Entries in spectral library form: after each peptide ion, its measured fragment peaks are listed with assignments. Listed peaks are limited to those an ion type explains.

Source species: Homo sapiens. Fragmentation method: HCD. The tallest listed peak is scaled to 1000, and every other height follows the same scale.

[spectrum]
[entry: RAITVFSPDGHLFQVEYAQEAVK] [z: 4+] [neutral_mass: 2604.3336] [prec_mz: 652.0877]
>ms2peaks
> 120.08 627 <F immonium>
> 129.10 83 <y1-H2O>
> 136.08 443 <Y immonium>
> 147.11 155 <y1>
> 442.28 188 <b4>
> 513.35 175 <a5>
> 520.25 138 <int. PDGHL>
> 541.34 1000 <b5>
> 574.31 224 <y5>
> 591.31 174 <b11++>
> 645.35 368 <y6>
> 647.85 144 <b12++>
> 688.41 494 <b6>
> 721.38 256 <b13++>
> 775.44 271 <b7>
> 785.41 642 <b14++>
> 808.42 794 <y7>
> 834.95 221 <b15++>
> 899.47 179 <b16++>
> 899.96 281 <b16++ 13C>
> 907.44 81 <y16-NH3++>
> 915.95 238 <y16++>
> 916.45 333 <y16++ 13C>
> 937.45 372 <y8>
> 1036.53 82 <y9>
P(correct): 0.99

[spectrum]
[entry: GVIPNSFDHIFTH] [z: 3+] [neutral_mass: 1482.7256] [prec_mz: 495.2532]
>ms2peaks
> 110.07 467 <H immonium>
> 120.08 210 <F immonium>
> 129.10 682 <a2>
> 156.08 1000 <y1>
> 157.10 333 <b2>
> 212.11 377 <int. PN>
> 239.12 140 <y2-H2O>
> 257.13 343 <y2>
> 270.18 165 <b3>
> 404.20 267 <y3>
> 405.53 372 <y10+++>
> 502.24 212 <y8++>
> 559.26 289 <y9++>
> 599.28 221 <y10-NH3++>
> 607.79 865 <y10++>
> 654.34 181 <y5>
> 698.30 183 <int. PNSFDH>
> 769.37 161 <y6>
> 1003.47 168 <y8>
P(correct): 0.99

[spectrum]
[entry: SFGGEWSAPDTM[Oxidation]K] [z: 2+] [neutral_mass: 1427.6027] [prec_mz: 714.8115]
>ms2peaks
> 102.06 47 <E immonium>
> 115.05 52 <int. GG>
> 120.08 175 <F immonium>
> 129.10 56 <y1-H2O>
> 147.11 61 <y1>
> 159.09 194 <W immonium>
> 187.07 51 <int. GE>
> 207.11 1000 <a2>
> 235.11 253 <b2>
> 244.09 130 <int. GGE>
> 292.13 98 <b3>
> 294.15 70 <y2>
> 349.15 60 <b4>
> 395.20 135 <y3>
> 450.20 57 <a5>
> 460.19 88 <b5-H2O>
> 478.20 91 <b5>
> 543.28 304 <y5-CH4SO>
> 589.27 67 <y5-H2O>
> 607.28 639 <y5>
> 614.32 105 <y6-CH4SO>
> 664.28 46 <b6>
> 678.32 234 <y6>
> 701.35 231 <y7-CH4SO>
> 765.35 413 <y7>
> 887.43 176 <y8-CH4SO>
> 951.43 278 <y8>
> 1073.50 49 <y10-CH4SO>
> 1130.52 161 <y11-CH4SO>
> 1137.50 64 <y10>
> 1194.52 222 <y11>
P(correct): 0.99